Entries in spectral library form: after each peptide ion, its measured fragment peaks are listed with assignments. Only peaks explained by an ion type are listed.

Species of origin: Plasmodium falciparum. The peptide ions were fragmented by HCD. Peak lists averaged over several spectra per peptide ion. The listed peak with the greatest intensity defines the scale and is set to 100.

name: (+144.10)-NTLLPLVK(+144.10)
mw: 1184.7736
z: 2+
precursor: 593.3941
masses: [145.109, 183.150, 187.145, 211.145, 215.139, 231.158, 259.153, 291.216, 300.714, 310.213, 324.229, 328.224, 332.206, 342.190, 360.201, 390.284, 423.297, 445.290, 455.275, 456.255, 473.285, 503.369, 558.375, 568.360, 582.412, 584.394, 586.370, 600.422, 713.506, 796.508, 826.591, 927.639]
heights: [22, 6, 2, 11, 3, 4, 18, 66, 1, 4, 2, 1, 4, 5, 24, 39, 1, 17, 9, 1, 38, 9, 6, 3, 2, 7, 26, 100, 15, 2, 3, 3]
ion: ["whole tag", "int(LP-CO)", "int(TL-CO)", "int(LP)", "int(TL)", "a1", "b1", "y1", "y4++", "int(PLV)", "int(LLP)", "int(TLL)", "a2", "b2-H2O", "b2", "y2", "int(LPLV)", "a3", "b3-H2O", "b3-NH3", "b3", "y3", "a4", "b4-H2O", "y4-H2O", "parent-H2O++", "b4", "y4", "y5", "b6", "y6", "y7"]
Match confidence: 99%

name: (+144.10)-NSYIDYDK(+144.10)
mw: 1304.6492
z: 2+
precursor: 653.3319
masses: [136.076, 145.109, 231.156, 251.102, 259.151, 291.214, 318.189, 328.173, 346.184, 389.217, 406.242, 481.253, 491.238, 492.216, 509.248, 569.305, 594.338, 622.333, 644.324, 644.821, 684.333, 720.334, 737.359, 797.417, 960.480, 1015.450, 1047.512]
heights: [8, 35, 5, 2, 19, 100, 5, 2, 15, 2, 18, 18, 10, 3, 29, 61, 4, 16, 5, 6, 39, 3, 30, 25, 12, 11, 20]
ion: ["immonium Y", "whole tag", "a1", "int(SY)", "b1", "y1", "a2", "b2-H2O", "b2", "y2-NH3", "y2", "a3", "b3-H2O", "b3-NH3", "b3", "y3", "a4", "b4", "parent-H2O++", "parent-NH3++", "y4", "b5-NH3", "b5", "y5", "y6", "b7", "y7"]
Match confidence: 99%

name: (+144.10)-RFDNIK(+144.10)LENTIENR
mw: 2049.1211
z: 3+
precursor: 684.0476
masses: [145.108, 158.092, 175.119, 272.136, 289.163, 418.204, 523.307, 531.819, 546.280, 563.306, 588.362, 630.855, 632.336, 652.883, 660.323, 677.350, 678.044, 678.375, 687.399, 701.391, 709.905, 735.908, 744.419, 746.373, 751.422, 760.428, 762.433, 790.435, 816.973, 875.418, 881.491, 938.514, 988.505]
heights: [34, 17, 62, 35, 100, 13, 18, 96, 20, 75, 26, 22, 20, 38, 17, 25, 27, 84, 12, 13, 47, 10, 33, 38, 26, 21, 18, 12, 7, 34, 22, 6, 39]
ion: ["whole tag", "y1-NH3", "y1", "y2-NH3", "y2", "y3", "b6-NH3++", "b6++", "b3-NH3", "b3", "b7++", "y9++", "y5", "b8++", "b4-NH3", "b4", "parent-H2O+++", "parent-NH3+++", "y10++", "b9-NH3++", "b9++", "y11-NH3++", "y11++", "y6", "b10-H2O++", "b10++", "a5", "b5", "b11++", "y7", "b12++", "b13++", "y8"]
Match confidence: 99%

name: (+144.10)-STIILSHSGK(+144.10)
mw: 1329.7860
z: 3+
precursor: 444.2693
masses: [145.109, 291.215, 315.179, 333.190, 348.237, 418.280, 428.264, 435.269, 438.262, 446.274, 559.358, 572.328, 659.361, 672.447, 741.465]
heights: [24, 19, 6, 9, 43, 16, 9, 100, 8, 25, 44, 14, 16, 10, 10]
ion: ["whole tag", "y1", "b2-H2O", "b2", "y2", "a3", "b3-H2O", "y3", "parent-H2O+++", "b3", "b4", "y4", "y5", "b5", "b6-H2O"]
Match confidence: 99%

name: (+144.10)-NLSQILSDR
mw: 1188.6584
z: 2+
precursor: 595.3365
masses: [101.071, 145.109, 158.093, 175.120, 201.124, 216.099, 227.177, 231.158, 259.154, 273.121, 290.148, 329.184, 344.244, 360.154, 372.239, 377.180, 441.260, 442.269, 459.271, 473.237, 490.264, 569.320, 586.332, 586.829, 587.331, 603.351, 700.415, 731.408, 818.441, 931.526]
heights: [8, 74, 16, 100, 7, 9, 4, 17, 68, 8, 5, 11, 7, 10, 13, 11, 10, 5, 10, 8, 18, 14, 8, 10, 30, 13, 14, 13, 37, 29]
ion: ["immonium Q", "whole tag", "y1-NH3", "y1", "int(LS)", "int(SQ)", "int(IL)", "a1", "b1", "y2-NH3", "y2", "int(LSQ)", "a2", "y3-NH3", "b2", "y3", "b3-H2O", "int(LSQI)", "b3", "y4-NH3", "y4", "b4-H2O", "parent-H2O++", "parent-NH3++", "b4", "y5", "b5", "y6", "y7", "y8"]
Match confidence: 99%